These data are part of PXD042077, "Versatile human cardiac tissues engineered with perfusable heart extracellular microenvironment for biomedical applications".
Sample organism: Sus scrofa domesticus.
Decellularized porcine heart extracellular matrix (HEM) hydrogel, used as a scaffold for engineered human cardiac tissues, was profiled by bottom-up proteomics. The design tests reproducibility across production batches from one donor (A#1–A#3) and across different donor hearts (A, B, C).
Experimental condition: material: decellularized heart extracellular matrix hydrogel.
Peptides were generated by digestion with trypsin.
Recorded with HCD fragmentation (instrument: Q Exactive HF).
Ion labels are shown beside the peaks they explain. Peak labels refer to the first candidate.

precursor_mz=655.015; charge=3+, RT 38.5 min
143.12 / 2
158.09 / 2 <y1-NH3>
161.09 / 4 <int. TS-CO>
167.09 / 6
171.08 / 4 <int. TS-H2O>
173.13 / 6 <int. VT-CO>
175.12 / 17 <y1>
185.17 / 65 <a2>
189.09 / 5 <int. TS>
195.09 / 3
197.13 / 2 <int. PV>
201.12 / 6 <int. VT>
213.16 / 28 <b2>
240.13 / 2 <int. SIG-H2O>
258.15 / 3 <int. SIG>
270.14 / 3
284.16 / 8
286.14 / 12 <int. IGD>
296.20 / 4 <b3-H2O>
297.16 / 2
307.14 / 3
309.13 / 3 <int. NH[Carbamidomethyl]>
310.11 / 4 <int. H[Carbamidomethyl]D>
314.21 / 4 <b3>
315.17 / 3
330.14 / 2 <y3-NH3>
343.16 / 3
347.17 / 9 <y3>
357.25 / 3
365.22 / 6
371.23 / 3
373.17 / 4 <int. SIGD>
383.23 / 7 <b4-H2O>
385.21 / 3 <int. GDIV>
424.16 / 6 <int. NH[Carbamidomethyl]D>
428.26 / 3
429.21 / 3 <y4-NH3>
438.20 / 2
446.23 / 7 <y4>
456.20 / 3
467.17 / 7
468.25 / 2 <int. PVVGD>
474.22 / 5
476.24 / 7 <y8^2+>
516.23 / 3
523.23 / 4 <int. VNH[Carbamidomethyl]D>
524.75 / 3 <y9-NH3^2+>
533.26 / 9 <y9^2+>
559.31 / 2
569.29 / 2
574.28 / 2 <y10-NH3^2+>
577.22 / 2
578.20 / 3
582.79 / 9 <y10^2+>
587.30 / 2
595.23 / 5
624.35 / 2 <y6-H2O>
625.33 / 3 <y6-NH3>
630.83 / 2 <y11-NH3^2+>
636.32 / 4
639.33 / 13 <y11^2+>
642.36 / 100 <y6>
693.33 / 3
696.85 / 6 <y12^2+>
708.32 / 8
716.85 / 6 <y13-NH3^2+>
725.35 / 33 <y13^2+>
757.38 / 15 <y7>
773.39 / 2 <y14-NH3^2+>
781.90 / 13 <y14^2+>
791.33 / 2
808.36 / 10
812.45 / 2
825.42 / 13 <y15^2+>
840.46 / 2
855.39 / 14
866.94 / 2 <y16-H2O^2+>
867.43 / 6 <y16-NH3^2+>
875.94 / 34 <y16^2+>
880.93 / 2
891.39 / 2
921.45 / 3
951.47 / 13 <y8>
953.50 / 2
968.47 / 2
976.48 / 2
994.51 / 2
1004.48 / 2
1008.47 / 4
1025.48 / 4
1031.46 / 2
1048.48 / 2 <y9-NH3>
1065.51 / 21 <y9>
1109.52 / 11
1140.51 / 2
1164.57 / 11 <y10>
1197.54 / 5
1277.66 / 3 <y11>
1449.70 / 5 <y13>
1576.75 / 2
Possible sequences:
1) LVTSIGDIVNH[Carbamidomethyl]DPVVGDR (probable)
Mods: carbamidomethylation on H11
Share of listed intensity explained: 76%
Bonds covered: 14 of 17
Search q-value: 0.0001
Order not shown by the fragments: L1-V2, P13-V14, G16-D17